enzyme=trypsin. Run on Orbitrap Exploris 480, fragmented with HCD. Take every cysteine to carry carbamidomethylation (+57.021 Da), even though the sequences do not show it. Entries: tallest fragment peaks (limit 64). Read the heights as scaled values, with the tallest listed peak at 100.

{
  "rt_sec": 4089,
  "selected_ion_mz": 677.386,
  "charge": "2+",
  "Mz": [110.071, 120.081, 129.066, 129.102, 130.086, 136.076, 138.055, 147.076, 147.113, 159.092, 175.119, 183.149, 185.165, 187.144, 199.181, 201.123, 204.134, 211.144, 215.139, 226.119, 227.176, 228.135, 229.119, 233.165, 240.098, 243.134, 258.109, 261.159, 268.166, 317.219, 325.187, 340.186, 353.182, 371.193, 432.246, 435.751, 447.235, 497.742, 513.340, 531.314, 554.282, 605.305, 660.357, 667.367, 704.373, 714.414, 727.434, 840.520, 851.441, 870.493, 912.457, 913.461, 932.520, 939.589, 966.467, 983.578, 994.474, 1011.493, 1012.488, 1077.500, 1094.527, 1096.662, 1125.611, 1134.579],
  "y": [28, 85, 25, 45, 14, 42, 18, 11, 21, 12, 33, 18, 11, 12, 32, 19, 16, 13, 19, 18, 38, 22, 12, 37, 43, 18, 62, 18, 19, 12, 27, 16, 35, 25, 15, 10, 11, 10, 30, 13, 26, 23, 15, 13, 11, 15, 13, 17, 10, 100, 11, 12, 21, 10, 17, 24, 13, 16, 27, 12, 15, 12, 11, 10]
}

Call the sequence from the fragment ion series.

Precursor m/z 677.386 at 2+ works out to 1352.757 Da neutral mass.

In the y series, reading runs from the C-terminus and begins at water plus a proton (19.018):
y1 147.113: +128.095 = K
y2 204.134: +57.021 = G
y3 317.219: +113.085 = L/I
y4 432.246: +115.027 = D
y5 531.314: +99.068 = V
y6 660.357: +129.043 = maybe E
y8 870.493: +210.136 = a gap that fits L/I + P (order open)
y9 983.578: +113.085 = L/I
y10 1096.662: +113.084 = L/I
Last y ion to whole peptide (MH+): 257.10 = a gap that fits A + W, or C(+57.02) + P, or E + Q (order open)

Stepping through the b ions from the N-terminus, beginning from a proton (1.007):
b2 258.109: +257.102 = a gap that fits A + W, or C(+57.02) + P, or E + Q (order open)
b3 371.193: +113.084 = L/I

Putting the steps together: <gap 257.102>LL<gap 210.136><gap 129.043>VDLGK. This is not a full sequence. L is written for L/I.

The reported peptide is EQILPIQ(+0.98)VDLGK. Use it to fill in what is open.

The gap of 257.102 is EQ, calculated 257.101.
The gap of 210.136 is PI, calculated 210.137.
The gap of 129.043 is Q(+0.98), calculated 129.043.
The peptide's calculated mass is 1352.755 Da.

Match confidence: 99%
Fragment annotation: 147.113 (y1+); 204.134 (y2+); 317.219 (y3+); 432.246 (y4+); 531.314 (y5+); 660.357 (y6+); 870.493 (y8+); 435.751 (y8++); 983.578 (y9+); 1096.662 (y10+); 258.109 (b2+); 371.193 (b3+); 129.102 (y1-H2O+); 130.086 (y1-NH3+); 240.098 (b2-H2O+); 353.182 (b3-H2O+); 340.186 (internal PIQ(+0.98)); 554.282 (internal PIQ(+0.98)VD); 667.367 (internal PIQ(+0.98)VDL)